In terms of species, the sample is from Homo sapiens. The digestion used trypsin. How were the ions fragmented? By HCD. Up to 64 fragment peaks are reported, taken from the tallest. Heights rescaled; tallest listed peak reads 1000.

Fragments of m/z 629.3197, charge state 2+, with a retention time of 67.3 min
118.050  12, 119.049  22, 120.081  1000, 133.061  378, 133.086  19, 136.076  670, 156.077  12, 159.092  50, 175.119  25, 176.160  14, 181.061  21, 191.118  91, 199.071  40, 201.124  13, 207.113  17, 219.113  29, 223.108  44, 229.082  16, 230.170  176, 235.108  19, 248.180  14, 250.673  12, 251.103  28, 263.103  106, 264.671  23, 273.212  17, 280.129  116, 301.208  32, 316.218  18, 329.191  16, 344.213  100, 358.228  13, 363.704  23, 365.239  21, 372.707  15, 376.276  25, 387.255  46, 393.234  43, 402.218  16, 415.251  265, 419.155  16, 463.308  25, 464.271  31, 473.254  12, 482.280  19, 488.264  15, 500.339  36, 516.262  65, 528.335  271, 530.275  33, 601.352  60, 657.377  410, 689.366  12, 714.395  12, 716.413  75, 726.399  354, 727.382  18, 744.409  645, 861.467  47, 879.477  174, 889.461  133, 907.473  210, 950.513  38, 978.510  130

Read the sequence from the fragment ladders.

Since the precursor at m/z 629.3197 has charge 2+, its neutral mass is 1256.625 Da.

b ladder, starting at 1.007 for a proton, read from the N-terminus:
b1 344.213: +343.206 = N with the terminal +229.16
b2 415.251: +71.038 = A
b3 528.335: +113.084 = L/I
b4 657.377: +129.042 = E
b5 744.409: +87.032 = S
b6 907.473: +163.064 = Y
b7 978.510: +71.037 = A
Delta mass, final b ion to full peptide (MH+ minus water): 261.11 = a gap that may be F + N (this step gives no order)

The steps fix (+229.16)-NALESYA<261.11>, where a mass stands for residues that they leave open. L is written for L/I.

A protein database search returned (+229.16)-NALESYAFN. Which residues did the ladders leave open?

261.11: FN, 261.111 by calculation
The peptide's calculated mass is 1256.624 Da.

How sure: 0.99
Ion assignments: y1 = 133.061 | y2 = 280.129 | b1 = 344.213 | b2 = 415.251 | b3 = 528.335 | b4 = 657.377 | b5 = 744.409 | b6 = 907.473 | b7 = 978.510 | y2-NH3 = 263.103 | b5-H2O = 726.399 | b5-NH3 = 727.382 | b6-H2O = 889.461 | a1 = 316.218 | a2 = 387.255 | a3 = 500.339 | a5 = 716.413 | a6 = 879.477 | a7 = 950.513 | int. AF-CO = 191.118 | int. YA-CO = 207.113 | int. AF = 219.113 | int. SY-CO = 223.108 | int. YA = 235.108 | int. SY = 251.103 | immonium F = 120.081 | immonium Y = 136.076 | intact tag = 230.170